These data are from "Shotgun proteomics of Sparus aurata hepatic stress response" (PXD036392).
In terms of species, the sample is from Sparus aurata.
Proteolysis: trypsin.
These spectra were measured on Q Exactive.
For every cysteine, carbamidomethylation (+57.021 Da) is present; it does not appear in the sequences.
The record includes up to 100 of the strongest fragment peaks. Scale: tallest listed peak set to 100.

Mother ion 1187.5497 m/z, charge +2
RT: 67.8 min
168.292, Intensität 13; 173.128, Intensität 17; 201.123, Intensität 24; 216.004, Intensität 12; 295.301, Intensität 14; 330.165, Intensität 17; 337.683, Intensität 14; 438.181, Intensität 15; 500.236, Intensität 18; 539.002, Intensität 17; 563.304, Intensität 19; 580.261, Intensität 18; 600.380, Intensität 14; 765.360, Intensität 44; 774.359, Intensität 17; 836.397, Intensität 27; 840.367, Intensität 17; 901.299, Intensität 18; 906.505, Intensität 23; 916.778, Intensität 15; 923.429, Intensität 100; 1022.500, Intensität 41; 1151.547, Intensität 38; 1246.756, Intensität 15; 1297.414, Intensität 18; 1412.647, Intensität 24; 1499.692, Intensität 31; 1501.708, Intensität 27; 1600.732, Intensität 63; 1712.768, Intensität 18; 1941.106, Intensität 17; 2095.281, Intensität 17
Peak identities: 563.304 y5 | 765.360 y7 | 836.397 y8 | 923.429 y9 | 1022.500 y10 | 1151.547 y11 | 1412.647 y13 | 1499.692 y14 | 1600.732 y15 | 201.123 b2 | 330.165 b3 | 774.359 b7 | 500.236 b5-H2O | 173.128 a2
Hits: {"TVETSQQTSNFEVSASDSIESK": "high"}
Mods: none
Chemical formula: C97H156N26O43
Monoisotopic mass: 2373.0820 Da
Share of listed intensity explained: 61%
Bonds covered: 11 of 21
From protein: Neoverrucotoxin subunit beta-like (LOC115571486, A0A671Y414)
Residues: 44-65
Taxon: Sparus aurata
Measured neutral mass: 2373.085 Da
Stretches of unproven order: T1-V2, T4-Q7, N10-F11, S16-D17, S18-K22